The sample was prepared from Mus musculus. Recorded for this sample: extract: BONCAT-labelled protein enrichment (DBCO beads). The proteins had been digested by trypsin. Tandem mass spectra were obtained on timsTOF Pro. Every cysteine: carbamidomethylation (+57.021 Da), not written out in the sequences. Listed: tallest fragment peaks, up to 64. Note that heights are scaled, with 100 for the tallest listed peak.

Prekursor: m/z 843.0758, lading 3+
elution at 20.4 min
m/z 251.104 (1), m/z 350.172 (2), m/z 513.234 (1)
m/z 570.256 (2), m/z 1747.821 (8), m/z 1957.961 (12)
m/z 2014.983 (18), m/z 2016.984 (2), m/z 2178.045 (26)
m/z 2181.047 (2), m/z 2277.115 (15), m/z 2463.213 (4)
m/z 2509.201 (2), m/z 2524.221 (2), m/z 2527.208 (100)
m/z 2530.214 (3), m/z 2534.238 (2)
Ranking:
- SYVYGPIPHTFDRDWVAM[+15.9949]QTK	0.90
Modifications: oxidation on M18
Formula: C116H167N29O33S
Theoretical neutral mass: 2526.2002 Da
Error: +2.1 ppm
Bonds covered: 5 of 20
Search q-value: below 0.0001
Neutral mass: 2526.206 Da
Order not shown by the fragments: S1-Y2, P6-I7, P8-K21
Peak identities:
251.104: b2
350.172: b3
513.234: b4
570.256: b5
1747.821: y14
1957.961: y16
2014.983: y17
2178.045: y18
2277.115: y19
2527.208: precursor